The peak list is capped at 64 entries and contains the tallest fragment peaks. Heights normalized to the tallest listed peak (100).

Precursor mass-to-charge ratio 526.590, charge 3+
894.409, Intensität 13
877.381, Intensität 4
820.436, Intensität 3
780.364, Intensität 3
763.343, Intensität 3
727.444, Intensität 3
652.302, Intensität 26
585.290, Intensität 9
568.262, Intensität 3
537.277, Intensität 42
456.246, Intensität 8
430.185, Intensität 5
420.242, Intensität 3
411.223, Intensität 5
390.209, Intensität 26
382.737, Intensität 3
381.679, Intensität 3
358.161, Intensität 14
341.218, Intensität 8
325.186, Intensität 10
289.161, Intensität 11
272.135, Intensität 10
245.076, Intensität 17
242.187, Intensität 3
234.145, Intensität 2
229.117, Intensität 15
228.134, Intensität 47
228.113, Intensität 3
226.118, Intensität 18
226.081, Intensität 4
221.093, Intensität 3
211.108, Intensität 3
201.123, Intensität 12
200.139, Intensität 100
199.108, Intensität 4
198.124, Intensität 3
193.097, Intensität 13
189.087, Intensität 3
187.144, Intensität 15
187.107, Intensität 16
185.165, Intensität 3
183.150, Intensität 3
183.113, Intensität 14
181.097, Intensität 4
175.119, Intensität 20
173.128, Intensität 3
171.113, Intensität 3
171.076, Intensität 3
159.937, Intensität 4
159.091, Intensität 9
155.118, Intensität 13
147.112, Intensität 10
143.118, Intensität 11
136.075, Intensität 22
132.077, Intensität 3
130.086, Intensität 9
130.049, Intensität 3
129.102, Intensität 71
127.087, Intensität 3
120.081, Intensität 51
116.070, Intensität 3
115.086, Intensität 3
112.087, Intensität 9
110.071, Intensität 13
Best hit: [Carbamidomethyl]-GLIDEVNQDFTNR (confidence 0.70)
Neutral mass: 1576.748 Da
Fragment assignments: a(2) = 200.14; imm. F = 120.08; b(2) = 228.13; y(4) = 537.28; y(5) = 652.30; y(3) = 390.21; y(1) = 175.12; int DE = 245.08; int ID = 229.12; int IDE = 358.16; y(7) = 894.41; int ID-CO = 201.12; y(2) = 289.16; y(2)-NH3 = 272.14; imm. R-NH3 = 112.09; b(5) = 585.29; b(4) = 456.25; b(3) = 341.22; y(7)-NH3 = 877.38; y(6) = 780.36; y(6)-H2O²⁺ = 381.68; y(6)-NH3 = 763.34

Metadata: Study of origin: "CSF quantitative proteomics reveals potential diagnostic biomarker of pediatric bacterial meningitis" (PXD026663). The sample is from Homo sapiens. The sample: material: cerebrospinal fluid. Cleaved with trypsin. The experiment used Q Exactive as its mass spectrometer. Fragment peaks have been charge-reduced to 1+ wherever their charge could be determined.